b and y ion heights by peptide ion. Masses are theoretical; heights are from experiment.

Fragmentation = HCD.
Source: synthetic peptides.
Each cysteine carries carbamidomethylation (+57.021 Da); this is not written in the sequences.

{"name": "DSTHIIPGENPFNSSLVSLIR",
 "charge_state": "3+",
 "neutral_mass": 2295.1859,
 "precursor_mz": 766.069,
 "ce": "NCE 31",
 "moz": [175.119, 441.173, 488.319, 554.257, 587.388, 616.854, 667.341, 700.472, 787.504, 874.536, 950.458, 988.579, 1064.501, 1135.647],
 "int": [20, 22, 20, 59, 40, 19, 100, 19, 27, 42, 13, 75, 45, 15],
 "label": ["y1+", "b4+", "y4+", "b5+", "y5+", "y11++", "b6+", "y6+", "y7+", "y8+", "b9+", "y9+", "b10+", "y10+"]}

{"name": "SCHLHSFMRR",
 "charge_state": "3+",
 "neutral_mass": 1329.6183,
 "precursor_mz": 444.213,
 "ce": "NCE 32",
 "moz": [175.119, 248.070, 348.684, 385.129, 417.214, 473.756, 498.213, 542.285, 609.329, 622.300, 696.361, 833.420],
 "int": [44, 12, 18, 20, 82, 100, 4, 84, 7, 8, 14, 8],
 "label": ["y1+", "b2+", "y5++", "b3+", "y6++", "y7++", "b4+", "y8++", "y4+", "y9++", "y5+", "y6+"]}

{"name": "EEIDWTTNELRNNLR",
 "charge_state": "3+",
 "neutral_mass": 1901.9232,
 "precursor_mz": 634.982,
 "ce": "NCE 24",
 "moz": [175.119, 259.092, 372.177, 393.241, 457.762, 487.203, 514.783, 565.307, 615.831, 708.871, 766.384, 822.926, 887.448],
 "int": [1, 18, 2, 3, 1, 2, 5, 26, 100, 63, 100, 51, 5],
 "label": ["y1+", "b2+", "b3+", "y6++", "y7++", "b4+", "y8++", "y9++", "y10++", "y11++", "y12++", "y13++", "y14++"]}

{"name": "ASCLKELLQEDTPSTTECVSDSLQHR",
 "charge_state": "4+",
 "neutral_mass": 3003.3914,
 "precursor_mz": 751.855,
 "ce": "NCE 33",
 "moz": [159.076, 175.119, 312.178, 319.107, 320.680, 421.709, 432.191, 440.236, 458.252, 539.583, 551.259, 553.320, 560.286, 615.780, 640.353, 666.304, 689.329, 694.840, 716.828, 755.379, 760.344, 802.413, 808.870, 842.411, 859.394, 915.497, 916.908, 941.480, 981.429, 1043.555, 1101.511, 1230.553, 1331.601, 1432.649, 1519.681, 1616.733],
 "int": [8, 15, 19, 12, 4, 7, 6, 16, 3, 23, 7, 7, 4, 4, 26, 8, 18, 7, 15, 17, 22, 41, 100, 62, 21, 29, 11, 22, 8, 8, 22, 17, 13, 5, 4, 4],
 "label": ["b2+", "y1+", "y2+", "b3+", "y5++", "y7++", "b4+", "y3+", "b8++", "y14+++", "y9++", "y4+", "b5+", "y10++", "y5+", "y11++", "b6+", "b12++", "y12++", "y6+", "y13++", "b7+", "y14++", "y7+", "y15++", "b8+", "y16++", "y8+", "y17++", "b9+", "y9+", "y10+", "y11+", "y12+", "y13+", "y14+"]}

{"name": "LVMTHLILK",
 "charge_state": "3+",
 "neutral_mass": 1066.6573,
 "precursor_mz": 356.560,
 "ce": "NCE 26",
 "moz": [147.113, 213.160, 260.197, 291.657, 312.216, 362.739, 373.281, 428.260, 477.794, 486.365, 582.307, 623.424, 695.391, 724.472, 808.475, 855.512],
 "int": [45, 19, 26, 1, 42, 52, 20, 86, 33, 34, 14, 55, 16, 100, 6, 26],
 "label": ["y1+", "b2+", "y2+", "b5++", "y5++", "y6++", "y3+", "y7++", "y8++", "y4+", "b5+", "y5+", "b6+", "y6+", "b7+", "y7+"]}